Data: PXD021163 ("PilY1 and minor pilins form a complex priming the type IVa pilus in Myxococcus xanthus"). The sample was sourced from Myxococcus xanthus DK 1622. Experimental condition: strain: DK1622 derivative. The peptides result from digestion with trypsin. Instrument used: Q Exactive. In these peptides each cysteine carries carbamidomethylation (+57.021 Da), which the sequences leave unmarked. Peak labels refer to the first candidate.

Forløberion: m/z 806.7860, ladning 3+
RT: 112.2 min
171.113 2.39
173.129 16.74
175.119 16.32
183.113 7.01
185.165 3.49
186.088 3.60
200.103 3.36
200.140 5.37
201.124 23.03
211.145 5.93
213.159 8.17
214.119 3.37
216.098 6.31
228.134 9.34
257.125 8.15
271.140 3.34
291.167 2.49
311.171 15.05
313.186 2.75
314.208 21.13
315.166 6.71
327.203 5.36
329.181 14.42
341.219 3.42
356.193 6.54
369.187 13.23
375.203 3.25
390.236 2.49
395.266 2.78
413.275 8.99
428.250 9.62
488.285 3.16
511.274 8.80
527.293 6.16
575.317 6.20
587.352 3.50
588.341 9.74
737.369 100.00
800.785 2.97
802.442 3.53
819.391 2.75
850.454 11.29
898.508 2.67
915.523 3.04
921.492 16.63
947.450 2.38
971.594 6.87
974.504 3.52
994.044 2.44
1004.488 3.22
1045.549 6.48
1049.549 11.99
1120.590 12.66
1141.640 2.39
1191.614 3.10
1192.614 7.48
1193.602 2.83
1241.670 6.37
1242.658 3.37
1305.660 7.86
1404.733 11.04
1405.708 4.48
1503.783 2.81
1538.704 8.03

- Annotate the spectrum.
  y1 = 175.12, y5 = 511.27, y7 = 737.37, y7 2+ = 369.19, y8 = 850.45, y9 = 921.49, y10 = 1049.55, y11 = 1120.59, y12 = 1191.61, y13 = 1305.66, y14 = 1404.73, y15 = 1503.78, b2 = 201.12, b3 = 329.18, b4 = 428.25, b5 = 575.32, b7 = 802.44, b8 = 915.52, b2-H2O = 183.11, b3-H2O = 311.17, b8-NH3 = 898.51, a2 = 173.13, parent-H2O 3+ = 800.79, LV-CO internal = 185.17, NA internal = 186.09, AQ internal = 200.10, QV-CO internal = 200.14, IP internal = 211.15, LV internal = 213.16, VN internal = 214.12, SQ internal = 216.10, QV internal = 228.13, NAA internal = 257.13, AAQ internal = 271.14, VVN internal = 313.19, SQV internal = 315.17, NLV internal = 327.20, LNL internal = 341.22, VNAA internal = 356.19, QVF internal = 375.20, QVFL internal = 488.29

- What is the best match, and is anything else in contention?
  LSQVFLNLVVNAAQAIPEGAAHR
How sure: highly likely, 90%
Lower-ranked matches: -